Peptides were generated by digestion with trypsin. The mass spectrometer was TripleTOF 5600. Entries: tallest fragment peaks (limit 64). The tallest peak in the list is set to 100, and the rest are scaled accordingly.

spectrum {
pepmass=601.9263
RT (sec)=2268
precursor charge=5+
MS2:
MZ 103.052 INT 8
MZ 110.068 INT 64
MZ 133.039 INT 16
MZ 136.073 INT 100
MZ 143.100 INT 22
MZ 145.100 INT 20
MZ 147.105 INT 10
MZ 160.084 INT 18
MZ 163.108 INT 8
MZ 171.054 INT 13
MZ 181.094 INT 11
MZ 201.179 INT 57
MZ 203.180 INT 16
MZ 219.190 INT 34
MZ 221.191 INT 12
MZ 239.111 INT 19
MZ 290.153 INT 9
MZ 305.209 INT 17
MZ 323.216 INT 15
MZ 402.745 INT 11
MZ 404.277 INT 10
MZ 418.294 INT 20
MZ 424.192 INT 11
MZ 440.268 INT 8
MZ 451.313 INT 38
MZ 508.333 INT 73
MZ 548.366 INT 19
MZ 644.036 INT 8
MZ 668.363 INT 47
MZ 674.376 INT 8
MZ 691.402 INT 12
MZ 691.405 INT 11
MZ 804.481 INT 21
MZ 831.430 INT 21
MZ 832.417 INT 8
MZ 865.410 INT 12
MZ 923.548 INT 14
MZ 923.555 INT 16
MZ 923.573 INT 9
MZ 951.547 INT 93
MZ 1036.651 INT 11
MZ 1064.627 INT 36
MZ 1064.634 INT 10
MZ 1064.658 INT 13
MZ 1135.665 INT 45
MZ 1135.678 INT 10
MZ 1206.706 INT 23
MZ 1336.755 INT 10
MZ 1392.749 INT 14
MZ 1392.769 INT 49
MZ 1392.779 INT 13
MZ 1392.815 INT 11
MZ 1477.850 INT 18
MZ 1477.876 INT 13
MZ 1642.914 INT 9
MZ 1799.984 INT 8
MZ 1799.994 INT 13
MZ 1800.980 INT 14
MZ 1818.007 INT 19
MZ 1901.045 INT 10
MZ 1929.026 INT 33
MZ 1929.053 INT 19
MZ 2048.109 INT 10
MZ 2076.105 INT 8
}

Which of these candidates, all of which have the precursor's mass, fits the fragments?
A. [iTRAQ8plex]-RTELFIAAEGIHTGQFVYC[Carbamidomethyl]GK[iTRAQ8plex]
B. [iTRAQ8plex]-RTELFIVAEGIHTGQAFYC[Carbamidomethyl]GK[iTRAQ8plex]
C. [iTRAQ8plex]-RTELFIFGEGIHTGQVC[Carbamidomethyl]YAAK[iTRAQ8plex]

Answer: A
Ion matches (b and y): 16 for A, 9 for B and 6 for C.

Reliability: 99%
Annotated peaks: 110.068: imm H, 136.073: imm Y, 305.209: whole tag, 402.745: b4^2, 424.192: int. HTGQ, 451.313: y1, 508.333: y2, 668.363: y3, 674.376: b3-17, 691.405: b3, 804.481: b4, 831.430: y4, 923.555: a5, 951.547: b5, 1064.634: b6, 1135.678: b7, 1206.706: b8, 1392.779: b10, 1642.914: b12, 1800.980: b14, 1901.045: a15, 1929.053: b15, 2048.109: a16, 2076.105: b16